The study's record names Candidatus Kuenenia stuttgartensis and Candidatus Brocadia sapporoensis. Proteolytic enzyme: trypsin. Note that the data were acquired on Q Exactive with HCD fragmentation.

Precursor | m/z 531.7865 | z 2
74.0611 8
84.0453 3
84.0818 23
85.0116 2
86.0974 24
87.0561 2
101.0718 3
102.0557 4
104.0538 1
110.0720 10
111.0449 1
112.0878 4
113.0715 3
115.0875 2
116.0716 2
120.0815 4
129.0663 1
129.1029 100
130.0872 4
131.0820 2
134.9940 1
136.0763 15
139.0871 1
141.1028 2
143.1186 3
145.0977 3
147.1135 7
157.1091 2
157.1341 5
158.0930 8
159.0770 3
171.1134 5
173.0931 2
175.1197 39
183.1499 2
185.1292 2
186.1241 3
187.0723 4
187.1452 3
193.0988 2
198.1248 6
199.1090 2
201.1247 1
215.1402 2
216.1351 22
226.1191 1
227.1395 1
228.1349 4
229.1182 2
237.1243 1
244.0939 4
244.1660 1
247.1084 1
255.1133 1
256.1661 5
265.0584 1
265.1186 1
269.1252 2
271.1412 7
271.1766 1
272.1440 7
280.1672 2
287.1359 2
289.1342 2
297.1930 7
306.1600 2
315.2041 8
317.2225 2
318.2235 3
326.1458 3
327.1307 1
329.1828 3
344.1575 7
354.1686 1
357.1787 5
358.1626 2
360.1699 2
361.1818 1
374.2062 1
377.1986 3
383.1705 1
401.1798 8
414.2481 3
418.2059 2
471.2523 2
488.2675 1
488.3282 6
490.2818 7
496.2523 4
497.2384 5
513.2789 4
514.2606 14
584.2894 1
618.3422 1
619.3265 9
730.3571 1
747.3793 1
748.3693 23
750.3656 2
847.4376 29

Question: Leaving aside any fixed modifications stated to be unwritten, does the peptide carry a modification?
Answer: Modifications to report: none.

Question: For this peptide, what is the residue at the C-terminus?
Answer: R = arginine.

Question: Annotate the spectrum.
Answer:
m/z 175.1197: y(1) +R
m/z 306.1600: y(2) +M
m/z 377.1986: y(3) +A
m/z 490.2818: y(4) +L
m/z 619.3265: y(5) +E
m/z 748.3693: y(6) +E
m/z 847.4376: y(7) +V
m/z 488.2675: y(8)++ +K
m/z 216.1351: b(2) +SK
m/z 315.2041: b(3) +V
m/z 157.1091: y(1)-H2O
m/z 158.0930: y(1)-NH3
m/z 289.1342: y(2)-NH3
m/z 360.1699: y(3)-NH3
m/z 730.3571: y(6)-H2O
m/z 198.1248: b(2)-H2O
m/z 199.1090: b(2)-NH3
m/z 297.1930: b(3)-H2O
m/z 358.1626: int. VEE
m/z 84.0453: imm E-H2O
m/z 84.0818: imm K-NH3
m/z 86.0974: imm L/I
m/z 102.0557: imm E
m/z 104.0538: imm M
m/z 112.0878: imm R-NH3

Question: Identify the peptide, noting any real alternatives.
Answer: SKVEELAMR 0.99